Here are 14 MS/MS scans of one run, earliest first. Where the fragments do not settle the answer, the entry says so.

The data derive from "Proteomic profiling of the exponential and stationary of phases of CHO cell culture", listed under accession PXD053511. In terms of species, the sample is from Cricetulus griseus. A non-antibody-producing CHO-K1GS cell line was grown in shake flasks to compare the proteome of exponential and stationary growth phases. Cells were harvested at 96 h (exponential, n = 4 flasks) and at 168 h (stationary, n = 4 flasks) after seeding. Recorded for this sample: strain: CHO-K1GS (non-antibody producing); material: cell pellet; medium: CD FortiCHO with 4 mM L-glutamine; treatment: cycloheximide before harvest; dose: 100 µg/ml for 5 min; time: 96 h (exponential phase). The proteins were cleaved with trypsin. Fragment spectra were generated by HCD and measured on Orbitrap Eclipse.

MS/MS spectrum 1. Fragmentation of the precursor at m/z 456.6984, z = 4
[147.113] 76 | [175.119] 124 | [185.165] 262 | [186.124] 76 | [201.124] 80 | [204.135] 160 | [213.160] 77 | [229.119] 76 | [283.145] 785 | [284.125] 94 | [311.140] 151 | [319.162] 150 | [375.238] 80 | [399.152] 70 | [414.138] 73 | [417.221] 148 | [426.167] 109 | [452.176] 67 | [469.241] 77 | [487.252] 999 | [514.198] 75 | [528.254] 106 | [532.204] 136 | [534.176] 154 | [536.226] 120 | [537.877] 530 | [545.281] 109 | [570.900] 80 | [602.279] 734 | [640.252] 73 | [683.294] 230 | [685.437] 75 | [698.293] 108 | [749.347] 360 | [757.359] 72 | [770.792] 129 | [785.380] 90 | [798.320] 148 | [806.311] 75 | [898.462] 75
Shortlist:
  LVAGEMGQNEPDQGGQR with a calcium ion in place of two protons (+37.947 Da) (unlocalised), 40%
  another sequence or form, 60%
Peak assignments: y1 175.12, y4 417.22, y5 545.28, y7 757.36, y14²⁺ 770.79, y15²⁺ 806.31, b2 213.16, y5-NH3 528.25, a2 185.17

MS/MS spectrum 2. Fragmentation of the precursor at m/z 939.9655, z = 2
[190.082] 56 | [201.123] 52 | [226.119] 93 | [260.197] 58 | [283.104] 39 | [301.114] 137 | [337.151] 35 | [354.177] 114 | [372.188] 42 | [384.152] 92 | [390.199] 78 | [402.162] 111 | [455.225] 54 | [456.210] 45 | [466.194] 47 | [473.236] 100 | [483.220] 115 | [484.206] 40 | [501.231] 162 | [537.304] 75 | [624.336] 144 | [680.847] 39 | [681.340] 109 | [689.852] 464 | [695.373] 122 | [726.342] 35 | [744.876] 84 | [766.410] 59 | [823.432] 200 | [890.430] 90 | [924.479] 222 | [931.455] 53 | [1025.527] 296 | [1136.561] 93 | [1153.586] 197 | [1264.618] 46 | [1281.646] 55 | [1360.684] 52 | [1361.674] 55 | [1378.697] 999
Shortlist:
  VTN[Deamidated]GQPQQTTGAASGGYIK, 85%
  VTNGQ[Deamidated]PQQTTGAASGGYIK, 10%
The site of the modification is ambiguous.
Elemental formula: C79H127N23O30 | Mass error: +2.4 ppm | Explained intensity: 91%
Peak assignments (first sequence): y2 260.20, y5 537.30, y6 624.34, y7 695.37, y8 766.41, y9 823.43, y10 924.48, y11 1025.53, y12 1153.59, y13 1281.65, y14 1378.70, y14²⁺ 689.85, y18²⁺ 890.43, b2 201.12, b5 501.23, b7 726.34, y12-NH3 1136.56, y13-NH3 1264.62, y14-H2O 1360.68, y14-NH3 1361.67, y14-H2O²⁺ 680.85, y14-NH3²⁺ 681.34, y15-H2O²⁺ 744.88, b5-H2O 483.22, b5-NH3 484.21, a5 473.24, parent-NH3²⁺ 931.46, internal QP 226.12, internal N[Deamidated]GQ 301.11, internal QPQ 354.18, internal TN[Deamidated]GQ 402.16, internal PQQT 455.23

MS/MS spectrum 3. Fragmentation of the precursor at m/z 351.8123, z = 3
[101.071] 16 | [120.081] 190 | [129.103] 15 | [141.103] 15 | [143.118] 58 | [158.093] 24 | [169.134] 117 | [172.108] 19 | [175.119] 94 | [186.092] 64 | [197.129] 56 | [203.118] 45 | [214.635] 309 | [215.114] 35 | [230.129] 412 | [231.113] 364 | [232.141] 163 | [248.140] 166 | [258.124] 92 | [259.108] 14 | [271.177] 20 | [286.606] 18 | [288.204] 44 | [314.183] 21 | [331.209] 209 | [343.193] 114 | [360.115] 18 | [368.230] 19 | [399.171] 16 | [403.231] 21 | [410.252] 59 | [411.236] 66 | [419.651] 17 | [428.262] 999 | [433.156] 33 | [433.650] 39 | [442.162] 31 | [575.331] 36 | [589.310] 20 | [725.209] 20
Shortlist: none found

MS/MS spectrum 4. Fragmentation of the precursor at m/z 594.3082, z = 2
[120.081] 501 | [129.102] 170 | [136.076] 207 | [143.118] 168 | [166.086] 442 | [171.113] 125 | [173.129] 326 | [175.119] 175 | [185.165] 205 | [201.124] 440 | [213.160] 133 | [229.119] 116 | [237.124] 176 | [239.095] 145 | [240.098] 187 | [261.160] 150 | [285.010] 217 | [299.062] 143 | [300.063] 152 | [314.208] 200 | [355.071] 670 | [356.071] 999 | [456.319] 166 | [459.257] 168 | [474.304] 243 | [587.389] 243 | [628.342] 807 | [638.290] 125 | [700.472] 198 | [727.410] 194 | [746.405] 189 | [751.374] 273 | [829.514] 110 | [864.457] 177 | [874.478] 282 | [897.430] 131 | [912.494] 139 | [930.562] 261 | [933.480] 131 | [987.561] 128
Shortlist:
  LDNTHGIISAF, 99%
Elemental formula: C53H82N14O17 | Mass error: +3.0 ppm | Explained intensity: 26%
Peak assignments: y1 166.09, y2 237.12, b2 229.12, b6 638.29, b7 751.37, b8 864.46, b9-H2O 933.48, a2 201.12, internal IIS 314.21, immonium F 120.08

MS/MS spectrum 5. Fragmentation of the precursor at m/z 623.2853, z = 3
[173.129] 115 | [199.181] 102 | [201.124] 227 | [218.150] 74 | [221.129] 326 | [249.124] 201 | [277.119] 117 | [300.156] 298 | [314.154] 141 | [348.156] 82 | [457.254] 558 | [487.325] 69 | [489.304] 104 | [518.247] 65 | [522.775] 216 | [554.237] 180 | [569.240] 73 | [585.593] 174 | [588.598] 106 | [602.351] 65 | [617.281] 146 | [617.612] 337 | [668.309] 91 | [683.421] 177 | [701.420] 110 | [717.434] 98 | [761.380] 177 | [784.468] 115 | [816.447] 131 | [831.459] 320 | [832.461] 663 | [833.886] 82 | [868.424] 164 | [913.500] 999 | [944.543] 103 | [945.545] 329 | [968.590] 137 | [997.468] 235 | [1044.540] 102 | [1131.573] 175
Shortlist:
  NSDVLQSPLDSAARDEL with a calcium ion in place of two protons (+37.947 Da) (unlocalised), 40%
  another sequence or form, 60%
Peak assignments: y7 761.38, y15²⁺ 833.89, y10-NH3²⁺ 554.24, parent-H2O³⁺ 617.28, parent-NH3³⁺ 617.61

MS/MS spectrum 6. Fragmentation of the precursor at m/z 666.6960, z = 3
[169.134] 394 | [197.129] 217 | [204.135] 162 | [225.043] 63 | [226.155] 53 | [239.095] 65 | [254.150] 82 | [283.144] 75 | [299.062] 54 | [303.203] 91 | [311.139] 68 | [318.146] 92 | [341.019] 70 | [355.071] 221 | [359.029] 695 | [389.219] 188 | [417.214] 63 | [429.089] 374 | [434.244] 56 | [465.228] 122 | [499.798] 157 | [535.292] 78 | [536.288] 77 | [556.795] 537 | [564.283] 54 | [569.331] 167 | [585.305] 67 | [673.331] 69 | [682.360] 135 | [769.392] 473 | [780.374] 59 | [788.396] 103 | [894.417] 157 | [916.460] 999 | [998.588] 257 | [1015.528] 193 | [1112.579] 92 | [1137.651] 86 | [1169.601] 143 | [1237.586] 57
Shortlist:
  PAASQFAAQGAPGSVVELLGK, 60%
  another sequence or form, 40%
Peak assignments: y2 204.14, y10 998.59, y10²⁺ 499.80, b7 673.33

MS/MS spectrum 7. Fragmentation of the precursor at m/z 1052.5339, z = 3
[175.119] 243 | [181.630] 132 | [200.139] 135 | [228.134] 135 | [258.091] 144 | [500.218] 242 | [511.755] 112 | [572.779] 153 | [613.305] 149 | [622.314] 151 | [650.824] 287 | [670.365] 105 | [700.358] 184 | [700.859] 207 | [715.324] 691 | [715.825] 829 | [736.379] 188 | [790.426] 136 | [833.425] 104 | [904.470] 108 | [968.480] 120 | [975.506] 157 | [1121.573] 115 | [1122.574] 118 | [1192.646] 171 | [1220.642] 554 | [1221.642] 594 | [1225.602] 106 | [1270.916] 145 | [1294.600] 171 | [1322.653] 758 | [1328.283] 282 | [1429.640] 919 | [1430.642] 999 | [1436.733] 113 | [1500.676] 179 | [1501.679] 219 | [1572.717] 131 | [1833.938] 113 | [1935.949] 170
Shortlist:
  AGSERPAAGPAGVVPC[Carbamidomethyl]LELPSYAAAC[Carbamidomethyl]ALVSGR at M+1, 90%
Elemental formula: C135H220N40O43S2 | Explained intensity: 35% | Protein match: DNA-directed RNA polymerase subunit (Polr1f, A0A8C2QC28)
Peak assignments: y1 175.12, y8 833.43, y9 904.47, y10 975.51, y12 1225.60, y12²⁺ 613.31, y13 1322.65, b12²⁺ 511.76, b13 1121.57, b14 1220.64, a14 1192.65, internal AGV 228.13, internal PC[Carbamidomethyl]LE 500.22, b13 13C 1122.57, b14 13C 1221.64

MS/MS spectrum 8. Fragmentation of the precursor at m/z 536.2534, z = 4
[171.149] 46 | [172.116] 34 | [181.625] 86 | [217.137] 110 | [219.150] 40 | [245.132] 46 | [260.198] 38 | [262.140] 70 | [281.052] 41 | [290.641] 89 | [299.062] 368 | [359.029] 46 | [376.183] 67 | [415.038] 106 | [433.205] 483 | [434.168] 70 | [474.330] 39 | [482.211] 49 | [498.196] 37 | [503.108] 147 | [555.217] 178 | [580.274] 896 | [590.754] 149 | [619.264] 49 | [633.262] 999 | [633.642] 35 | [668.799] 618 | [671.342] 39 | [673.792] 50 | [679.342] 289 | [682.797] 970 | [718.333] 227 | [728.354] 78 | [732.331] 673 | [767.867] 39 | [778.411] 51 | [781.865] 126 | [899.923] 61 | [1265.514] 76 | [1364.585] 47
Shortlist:
  GMSLNLEPDNVGVVVFGNDK and a calcium ion in place of two protons (+37.947 Da), position not fixed by the fragments, 40%
  another sequence or form, 60%
Peak assignments: y2 262.14, y3 376.18, y4 433.21, y5 580.27, y5²⁺ 290.64, y6 679.34, y7 778.41, b12 1265.51, b13 1364.59, internal FGND 434.17

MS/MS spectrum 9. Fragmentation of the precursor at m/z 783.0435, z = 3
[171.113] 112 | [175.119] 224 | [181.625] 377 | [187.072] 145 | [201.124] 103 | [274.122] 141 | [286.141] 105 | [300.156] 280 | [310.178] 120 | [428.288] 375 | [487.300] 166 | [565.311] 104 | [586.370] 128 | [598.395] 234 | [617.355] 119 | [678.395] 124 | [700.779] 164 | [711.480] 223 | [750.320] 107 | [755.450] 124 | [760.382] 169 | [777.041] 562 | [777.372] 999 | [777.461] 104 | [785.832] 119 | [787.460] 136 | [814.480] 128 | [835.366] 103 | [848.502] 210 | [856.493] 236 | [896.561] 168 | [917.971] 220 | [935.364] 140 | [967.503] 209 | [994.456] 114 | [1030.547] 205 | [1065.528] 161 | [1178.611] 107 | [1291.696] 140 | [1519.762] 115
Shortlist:
  QGQYSPMAIEEQVAVIYAGVR, carrying a calcium ion in place of two protons (+37.947 Da) at an undetermined site, 40%
  another sequence or form, 60%
Peak assignments: y1 175.12, y5 565.31, y6 678.40, y7 777.46, y8 848.50, parent-H2O³⁺ 777.04, parent-NH3³⁺ 777.37

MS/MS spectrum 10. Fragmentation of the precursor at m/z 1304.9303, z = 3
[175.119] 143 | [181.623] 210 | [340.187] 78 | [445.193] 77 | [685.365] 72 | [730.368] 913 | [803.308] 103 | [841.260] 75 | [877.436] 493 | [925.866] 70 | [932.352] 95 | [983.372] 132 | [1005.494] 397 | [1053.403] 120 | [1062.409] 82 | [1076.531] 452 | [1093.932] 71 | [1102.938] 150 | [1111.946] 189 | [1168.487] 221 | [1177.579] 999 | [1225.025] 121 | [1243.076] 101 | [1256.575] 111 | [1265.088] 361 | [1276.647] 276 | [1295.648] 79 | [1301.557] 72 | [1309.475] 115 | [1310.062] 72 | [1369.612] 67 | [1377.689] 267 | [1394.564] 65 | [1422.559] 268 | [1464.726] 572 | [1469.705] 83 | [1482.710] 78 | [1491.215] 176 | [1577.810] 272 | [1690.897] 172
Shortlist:
  VTEDENDEPIEIPSEDDGTVLLSTVTAQFPGAC[Carbamidomethyl]GLR with a calcium ion in place of two protons (+37.947 Da) (unlocalised), 40%
  another sequence or form, 60%
Peak assignments: y1 175.12, y7 730.37, y8 877.44, y9 1005.49, y10 1076.53, y11 1177.58, y12 1276.65, y13 1377.69, y14 1464.73, y15 1577.81, y16 1690.90, y28²⁺ 1491.22, b4 445.19, b7 803.31, b8 932.35, b11 1309.48, b12 1422.56, y28-NH3²⁺ 1482.71, a12 1394.56, internal EPI 340.19

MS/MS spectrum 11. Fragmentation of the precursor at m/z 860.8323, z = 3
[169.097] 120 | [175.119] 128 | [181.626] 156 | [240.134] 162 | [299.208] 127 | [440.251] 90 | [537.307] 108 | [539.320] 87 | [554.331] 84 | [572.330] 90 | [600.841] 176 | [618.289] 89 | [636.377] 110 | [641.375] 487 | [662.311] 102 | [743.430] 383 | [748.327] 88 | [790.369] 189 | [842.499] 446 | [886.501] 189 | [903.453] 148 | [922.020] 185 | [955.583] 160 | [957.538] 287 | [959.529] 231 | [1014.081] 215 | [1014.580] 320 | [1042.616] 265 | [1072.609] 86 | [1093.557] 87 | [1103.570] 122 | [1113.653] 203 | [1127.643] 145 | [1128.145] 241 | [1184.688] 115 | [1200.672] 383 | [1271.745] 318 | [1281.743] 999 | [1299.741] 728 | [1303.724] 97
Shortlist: not identified

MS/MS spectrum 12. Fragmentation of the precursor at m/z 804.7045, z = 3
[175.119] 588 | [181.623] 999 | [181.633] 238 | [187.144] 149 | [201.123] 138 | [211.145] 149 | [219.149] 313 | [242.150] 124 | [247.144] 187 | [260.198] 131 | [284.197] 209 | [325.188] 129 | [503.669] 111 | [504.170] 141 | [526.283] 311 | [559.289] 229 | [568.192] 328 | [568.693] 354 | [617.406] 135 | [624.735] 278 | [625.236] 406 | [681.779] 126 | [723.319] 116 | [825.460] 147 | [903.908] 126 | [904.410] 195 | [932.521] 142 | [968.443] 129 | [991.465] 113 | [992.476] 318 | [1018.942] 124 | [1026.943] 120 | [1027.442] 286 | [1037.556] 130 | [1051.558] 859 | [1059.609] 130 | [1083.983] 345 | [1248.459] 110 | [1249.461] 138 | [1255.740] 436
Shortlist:
  VFIMDSC[Carbamidomethyl]DELIPEYLNFIR, carrying a calcium ion in place of two protons (+37.947 Da) at an undetermined site, 40%
  another sequence or form, 60%
Peak assignments: y1 175.12, y6 825.46, y8 1051.56, y8²⁺ 526.28, y14²⁺ 903.91, y16²⁺ 1026.94, b2 247.14, b10 1248.46, a2 219.15, y14²⁺ 13C 904.41, y16²⁺ 13C 1027.44, b10 13C 1249.46

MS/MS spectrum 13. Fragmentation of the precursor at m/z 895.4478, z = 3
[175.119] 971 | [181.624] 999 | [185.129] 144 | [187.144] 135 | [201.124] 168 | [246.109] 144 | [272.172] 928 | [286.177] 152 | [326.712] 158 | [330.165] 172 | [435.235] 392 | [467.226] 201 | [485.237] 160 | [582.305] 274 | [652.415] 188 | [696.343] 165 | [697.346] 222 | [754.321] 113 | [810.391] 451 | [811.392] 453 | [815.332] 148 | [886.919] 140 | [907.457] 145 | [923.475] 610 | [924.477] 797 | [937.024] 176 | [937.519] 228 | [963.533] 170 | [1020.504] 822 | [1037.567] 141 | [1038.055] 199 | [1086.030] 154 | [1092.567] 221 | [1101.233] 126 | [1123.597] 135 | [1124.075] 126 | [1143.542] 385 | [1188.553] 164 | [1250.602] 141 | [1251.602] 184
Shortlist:
  IATLDMPSDQISANLEAVINEVYR + a sodium ion in place of a proton (+21.982 Da) (site open), 40%
  another sequence or form, 60%
Peak assignments: y1 175.12, y8 963.53, y9 1092.57, y18²⁺ 1020.50, y19²⁺ 1086.03, y20²⁺ 1143.54, y22²⁺ 1250.60, b2 185.13, b3 286.18, b8-H2O 811.39, internal TLD 330.17

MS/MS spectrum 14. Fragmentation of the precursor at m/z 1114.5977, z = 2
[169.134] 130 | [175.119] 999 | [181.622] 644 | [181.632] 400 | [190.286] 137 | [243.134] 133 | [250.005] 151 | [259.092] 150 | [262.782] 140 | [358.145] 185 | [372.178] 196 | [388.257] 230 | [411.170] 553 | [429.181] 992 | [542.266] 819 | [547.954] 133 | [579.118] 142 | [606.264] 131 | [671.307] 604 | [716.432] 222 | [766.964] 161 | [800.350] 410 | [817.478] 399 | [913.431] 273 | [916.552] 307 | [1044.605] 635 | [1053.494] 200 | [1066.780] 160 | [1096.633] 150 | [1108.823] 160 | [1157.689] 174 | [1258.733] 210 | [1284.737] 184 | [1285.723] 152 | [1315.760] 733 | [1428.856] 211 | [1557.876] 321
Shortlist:
  C[Pyro-carbamidomethyl]LTALEELGTLQVTSQILQK, 70%
  another sequence or form, 30%
Peak assignments: y3 388.26, y6 716.43, y7 817.48, y8 916.55, y9 1044.61, y10 1157.69, y11 1258.73, y12 1315.76, y13 1428.86, y14 1557.88, b3 358.15, b4 429.18, b5 542.27, b6 671.31, b7 800.35, b8 913.43, b4-H2O 411.17, b10-H2O 1053.49, internal LE 243.13, internal EE 259.09, internal LEE 372.18